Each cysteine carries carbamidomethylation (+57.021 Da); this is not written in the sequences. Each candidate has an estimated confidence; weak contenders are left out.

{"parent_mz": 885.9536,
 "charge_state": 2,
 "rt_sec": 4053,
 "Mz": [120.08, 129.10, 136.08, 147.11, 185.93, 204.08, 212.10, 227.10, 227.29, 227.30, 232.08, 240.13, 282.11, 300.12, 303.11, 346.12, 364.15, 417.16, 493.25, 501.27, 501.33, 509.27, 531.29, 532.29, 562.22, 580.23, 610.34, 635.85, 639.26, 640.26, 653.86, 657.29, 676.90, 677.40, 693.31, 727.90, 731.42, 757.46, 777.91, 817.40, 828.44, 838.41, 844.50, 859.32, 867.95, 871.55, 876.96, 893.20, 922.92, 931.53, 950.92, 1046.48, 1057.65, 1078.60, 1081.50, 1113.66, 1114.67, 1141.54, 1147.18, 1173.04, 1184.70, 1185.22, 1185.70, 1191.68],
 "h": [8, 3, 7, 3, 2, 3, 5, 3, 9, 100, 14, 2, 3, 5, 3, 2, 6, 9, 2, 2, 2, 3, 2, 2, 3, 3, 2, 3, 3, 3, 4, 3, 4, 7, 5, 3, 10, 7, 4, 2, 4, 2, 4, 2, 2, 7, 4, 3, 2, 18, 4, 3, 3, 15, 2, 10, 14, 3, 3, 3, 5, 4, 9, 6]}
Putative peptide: DTTFDLFSISNINRK (almost certain)
Modifications: none
Formula: C78H123N21O26
Mass error: -1.2 ppm
Bonds covered: 9 of 14
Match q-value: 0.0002
Source protein: Thrombospondin-2 (THBS2, P35442)
Location: 24-38
Observed mass: 1769.893 Da
Stretches of unproven order: T3-F4, S10-R14
What each peak is:
147.11,y1
731.42,y6
844.50,y7
931.53,y8
1078.60,y9
1191.68,y10
653.86,y11 2+
777.91,y13 2+
828.44,y14 2+
580.23,b5
693.31,b6
129.10,y1-H2O
531.29,y9-NH3 2+
300.12,b3-H2O
562.22,b5-H2O
876.96,p-H2O 2+
364.15,TFD internal
120.08,imm(F)
Apparently also in the isolation window: ACANPAAGSVILLENLR, 2+, precursor 884.97. Ions: b2 232.08, b3 303.11, b4 417.16, y6 757.46, y10 1113.66, y11 1184.70

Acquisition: The sample was prepared from Homo sapiens. Digestion enzyme: trypsin. Instrument: Orbitrap Exploris 480, HCD.